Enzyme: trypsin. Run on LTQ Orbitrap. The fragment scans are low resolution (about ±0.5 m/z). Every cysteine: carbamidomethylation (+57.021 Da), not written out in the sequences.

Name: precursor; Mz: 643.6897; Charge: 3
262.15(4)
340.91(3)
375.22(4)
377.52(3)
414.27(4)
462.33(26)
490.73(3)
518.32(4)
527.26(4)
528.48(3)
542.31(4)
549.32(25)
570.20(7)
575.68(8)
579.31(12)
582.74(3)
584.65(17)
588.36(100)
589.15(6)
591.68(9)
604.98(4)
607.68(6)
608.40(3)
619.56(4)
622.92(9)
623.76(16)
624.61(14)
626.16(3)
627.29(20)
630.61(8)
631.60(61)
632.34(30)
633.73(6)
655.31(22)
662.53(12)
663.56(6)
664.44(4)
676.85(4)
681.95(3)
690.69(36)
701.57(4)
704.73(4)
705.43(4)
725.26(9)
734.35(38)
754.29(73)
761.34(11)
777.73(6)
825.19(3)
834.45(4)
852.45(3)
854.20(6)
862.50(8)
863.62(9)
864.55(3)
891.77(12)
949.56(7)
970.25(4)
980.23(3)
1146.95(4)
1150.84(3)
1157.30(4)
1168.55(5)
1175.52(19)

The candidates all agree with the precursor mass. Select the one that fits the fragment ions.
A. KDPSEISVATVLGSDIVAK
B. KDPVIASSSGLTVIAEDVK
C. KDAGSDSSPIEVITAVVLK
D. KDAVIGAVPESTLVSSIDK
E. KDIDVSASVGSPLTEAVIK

D. How many b and y ions does each candidate match? 4 for A, 6 for B, 3 for C, 24 for D and 1 for E.

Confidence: secure
Assignments: y2 at 262.15; y3 at 375.22; y4 at 462.33; y5 at 549.32; y7 at 761.34; y8 at 862.50; y9 at 949.56; y11 at 1175.52; y11²⁺ at 588.36; b4 at 414.27; b5 at 527.26; b7 at 655.31; b8 at 754.29; b10²⁺ at 490.73; b12 at 1168.55; b12²⁺ at 584.65; b14²⁺ at 690.69; b15²⁺ at 734.35; y11-H2O²⁺ at 579.31; b13-H2O²⁺ at 632.34; b15-H2O²⁺ at 725.26; a7 at 627.29; b18²⁺ or y18-H2O²⁺ at 891.77